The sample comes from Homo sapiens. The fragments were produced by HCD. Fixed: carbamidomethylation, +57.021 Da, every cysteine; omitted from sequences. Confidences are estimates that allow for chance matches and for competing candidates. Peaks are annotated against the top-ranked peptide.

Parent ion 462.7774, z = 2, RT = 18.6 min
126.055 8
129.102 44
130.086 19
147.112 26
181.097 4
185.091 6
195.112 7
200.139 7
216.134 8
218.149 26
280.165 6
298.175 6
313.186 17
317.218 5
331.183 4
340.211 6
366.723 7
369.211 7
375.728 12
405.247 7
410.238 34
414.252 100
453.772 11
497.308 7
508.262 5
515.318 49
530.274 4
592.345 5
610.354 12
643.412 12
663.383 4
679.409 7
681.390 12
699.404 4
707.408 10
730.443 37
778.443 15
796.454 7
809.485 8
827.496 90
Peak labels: y_1-H2O = 129.102, y_1-NH3 = 130.086, y_1 = 147.112, internal-PS = 185.091, b_2 = 195.112, y_2-H2O = 200.139, internal-SK = 216.134, y_2 = 218.149, internal-PTV-H2O = 280.165, internal-PTV = 298.175, internal-PSK = 313.186, y_3 = 317.218, internal-PTVA = 369.211, y_8-H2O²⁺ = 405.247, b_4 = 410.238, y_8²⁺ = 414.252, p-H2O²⁺ = 453.772, y_5-H2O = 497.308, y_5 = 515.318, internal-PSKPTV = 610.354, y_6 = 643.412, a_7 = 679.409, b_7 = 707.408, y_7 = 730.443, b_8 = 778.443, y_8-H2O = 809.485, y_8 = 827.496
Match: PPSKPTVAK (0.99)
Monoisotopic mass: 923.5440 Da | Bonds covered: 7 of 8 | Protein's organism: Homo sapiens | Stretches of unproven order: P5-T6